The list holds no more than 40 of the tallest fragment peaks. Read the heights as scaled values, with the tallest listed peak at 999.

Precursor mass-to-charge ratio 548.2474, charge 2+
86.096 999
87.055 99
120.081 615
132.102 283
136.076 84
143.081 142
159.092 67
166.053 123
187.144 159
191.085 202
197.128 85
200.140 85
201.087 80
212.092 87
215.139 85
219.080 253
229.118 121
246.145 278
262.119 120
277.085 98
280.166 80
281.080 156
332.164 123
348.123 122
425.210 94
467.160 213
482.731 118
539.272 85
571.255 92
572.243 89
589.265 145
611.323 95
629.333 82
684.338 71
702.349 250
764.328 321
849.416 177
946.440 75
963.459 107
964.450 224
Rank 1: SMLPSIWDM(+15.99), secure, 99%
PTMs: oxidation on M9; Formula: C48H74N10O15S2; Theoretical neutral mass: 1094.4777 Da; Matched intensity: 39%; From protein: Cullin-4B (CUL4B, Q13620); Protein positions: 319-327; Protein's organism: Homo sapiens; Order not fixed by the main ion series: S1-M2, P4-I6
Matched peaks:
86.096  Imm-L/I
159.092  Imm-W
166.053  y1
191.085  a2
219.080  b2
281.080  y2
332.164  b3
467.160  y3
611.323  b6-H2O
629.333  b6
764.328  y6
Likely also present: QLAEM(+15.99)IFNL, charge 2, m/z 547.78; its peaks: y1 132.102, y2 246.145, b5 589.265, b6 702.349, b7 849.416, b8 963.459

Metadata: The sample comes from Homo sapiens. Recorded for this sample: run type: fraction series; strain: SK-N-MC expressing HLA-A*02:01; material: cells; health: Ewing sarcoma; treatment: interferon gamma; dose: 100 IU/mL; time: 24 h; extract: HLA class I peptides (bb7.2 immunoprecipitation); fraction: 2. Peptides analyzed as is, no protease digest. Data were collected with HCD fragmentation on Orbitrap Fusion.